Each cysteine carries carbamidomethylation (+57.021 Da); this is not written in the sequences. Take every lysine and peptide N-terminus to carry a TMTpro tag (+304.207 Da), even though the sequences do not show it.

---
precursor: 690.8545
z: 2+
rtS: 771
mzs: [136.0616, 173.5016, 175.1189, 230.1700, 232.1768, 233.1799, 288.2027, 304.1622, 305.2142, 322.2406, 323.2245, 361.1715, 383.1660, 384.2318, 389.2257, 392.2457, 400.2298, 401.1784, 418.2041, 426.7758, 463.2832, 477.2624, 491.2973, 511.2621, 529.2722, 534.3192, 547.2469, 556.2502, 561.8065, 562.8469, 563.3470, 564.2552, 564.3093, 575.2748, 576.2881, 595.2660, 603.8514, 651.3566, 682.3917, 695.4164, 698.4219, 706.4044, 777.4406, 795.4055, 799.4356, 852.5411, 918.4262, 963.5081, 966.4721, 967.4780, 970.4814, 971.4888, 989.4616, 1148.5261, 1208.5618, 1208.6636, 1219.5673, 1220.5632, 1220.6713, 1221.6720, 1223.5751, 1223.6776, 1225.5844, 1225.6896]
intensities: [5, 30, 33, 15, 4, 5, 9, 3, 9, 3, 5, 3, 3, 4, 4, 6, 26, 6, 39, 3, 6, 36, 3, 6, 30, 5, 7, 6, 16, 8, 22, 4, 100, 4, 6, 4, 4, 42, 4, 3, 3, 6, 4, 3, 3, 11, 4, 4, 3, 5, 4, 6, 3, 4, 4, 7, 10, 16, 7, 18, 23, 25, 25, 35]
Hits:
1. SAATAAADNER [99%]
Elemental formula: C49[13C]7H94N16[15N]2O22; Monoisotopic mass: 1379.6966 Da; Precursor mass error: -1.5 ppm; Explained intensity: 17%; Source protein: DAB2 interacting protein (Dab2ip, A0A8I6A0J3); Species: Rattus norvegicus; Neutral mass: 1379.694 Da; Order not fixed by the main ion series: T4-A5, A7-D8
Peak labels: y1 (175.1189); y2 (304.1622); tag ion (305.2142); b1 (392.2457); y3-NH3 (401.1784); y3 (418.2041); b2 (463.2832); b3 (534.3192); b5 (706.4044); b6 (777.4406); y9 (918.4262); b8 (963.5081); y10 (989.4616)

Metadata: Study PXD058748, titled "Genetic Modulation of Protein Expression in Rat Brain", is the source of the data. The analysed material came from Rattus norvegicus. Conditions of this sample: material: whole brain. Enzymatic digestion was performed using trypsin. Setup: Orbitrap Fusion, HCD.